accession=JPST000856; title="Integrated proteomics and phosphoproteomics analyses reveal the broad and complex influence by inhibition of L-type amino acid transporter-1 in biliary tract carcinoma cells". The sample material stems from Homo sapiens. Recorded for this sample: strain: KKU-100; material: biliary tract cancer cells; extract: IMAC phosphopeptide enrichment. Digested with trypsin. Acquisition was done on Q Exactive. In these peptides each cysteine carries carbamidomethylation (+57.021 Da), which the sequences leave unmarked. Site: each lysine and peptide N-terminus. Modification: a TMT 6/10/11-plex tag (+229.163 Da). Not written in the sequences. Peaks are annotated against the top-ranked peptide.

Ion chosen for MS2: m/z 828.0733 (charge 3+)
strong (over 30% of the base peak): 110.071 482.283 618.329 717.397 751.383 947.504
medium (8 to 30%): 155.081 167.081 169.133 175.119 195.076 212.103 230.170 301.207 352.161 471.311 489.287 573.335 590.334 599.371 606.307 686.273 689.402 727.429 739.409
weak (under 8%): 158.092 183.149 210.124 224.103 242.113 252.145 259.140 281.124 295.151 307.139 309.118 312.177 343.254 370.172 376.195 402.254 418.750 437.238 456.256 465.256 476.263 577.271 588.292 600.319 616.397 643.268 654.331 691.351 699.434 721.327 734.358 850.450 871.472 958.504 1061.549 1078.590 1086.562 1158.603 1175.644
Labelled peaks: 175.12 y1 | 312.18 y2 | 482.28 y4 | 654.33 y6 | 751.38 y7 | 376.20 y7 2+ | 850.45 y8 | 947.50 y9 | 1061.55 y10 | 1158.60 y11 | 301.21 b1 | 402.25 b2 | 489.29 b3 | 618.33 b4 | 717.40 b5 | 871.47 b7 | 958.50 b8 | 1086.56 b9 | 158.09 y1-NH3 | 295.15 y2-NH3 | 465.26 y4-NH3 | 734.36 y7-NH3 | 600.32 b4-H2O | 590.33 a4 | 689.40 a5 | 155.08 internal PG | 212.10 internal PN | 224.10 internal PGS-H2O | 242.11 internal PGS | 370.17 internal PGSQ | 577.27 internal PGDGLH | 110.07 imm H | 230.17 intact tag
Candidates:
* ATSEVPGSQAS[+79.9663]PNPVPGDGLHR, confident
Modifications: phosphorylation on S11 | Molecular formula: C99[13C]4H166N30[15N]O38P | Monoisotopic mass: 2481.1852 Da | Share of listed intensity explained: 71% | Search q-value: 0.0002 | Protein match: Target of EGR1 protein 1 (TOE1, Q96GM8) | Organism: Homo sapiens | Observed mass: 2481.198 Da | Residues whose order the peaks leave open: P6-G7, A10-S11, G17-D18, G19-L20